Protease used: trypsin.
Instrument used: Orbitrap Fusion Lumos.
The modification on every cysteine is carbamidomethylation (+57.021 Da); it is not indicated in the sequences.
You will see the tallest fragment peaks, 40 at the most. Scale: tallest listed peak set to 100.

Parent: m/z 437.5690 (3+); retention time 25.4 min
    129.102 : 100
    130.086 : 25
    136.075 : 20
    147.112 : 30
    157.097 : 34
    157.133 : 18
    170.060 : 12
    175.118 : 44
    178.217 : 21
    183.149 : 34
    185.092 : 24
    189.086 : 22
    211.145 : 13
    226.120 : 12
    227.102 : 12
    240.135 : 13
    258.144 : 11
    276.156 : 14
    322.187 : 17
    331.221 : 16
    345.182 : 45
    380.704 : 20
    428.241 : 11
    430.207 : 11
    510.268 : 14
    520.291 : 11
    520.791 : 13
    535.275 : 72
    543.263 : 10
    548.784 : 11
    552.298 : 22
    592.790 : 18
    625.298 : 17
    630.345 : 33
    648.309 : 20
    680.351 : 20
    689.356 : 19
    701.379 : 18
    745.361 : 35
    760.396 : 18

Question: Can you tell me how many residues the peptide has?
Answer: Number of residues: 12.

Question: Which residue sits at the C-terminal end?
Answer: K, lysine.

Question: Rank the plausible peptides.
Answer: SPSPLQAPEKEK (prob. 99%)

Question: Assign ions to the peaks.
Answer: 129.102: y1-H2O | 157.097: a2 | 630.345: y5 | 147.112: y1 | 130.086: y1-NH3 | 185.092: b2 | 760.396: b8-H2O | 701.379: y6 | 276.156: y2 | 520.791: y9 2+ iso1 | 258.144: y2-H2O | 520.291: y9 2+

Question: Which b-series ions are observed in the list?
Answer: b2.

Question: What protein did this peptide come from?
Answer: Protein EFR3 homolog B (EFR3B, Q9Y2G0), residues 214 to 225.

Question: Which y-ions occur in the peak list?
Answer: y1, y2, y5, y6 and y9.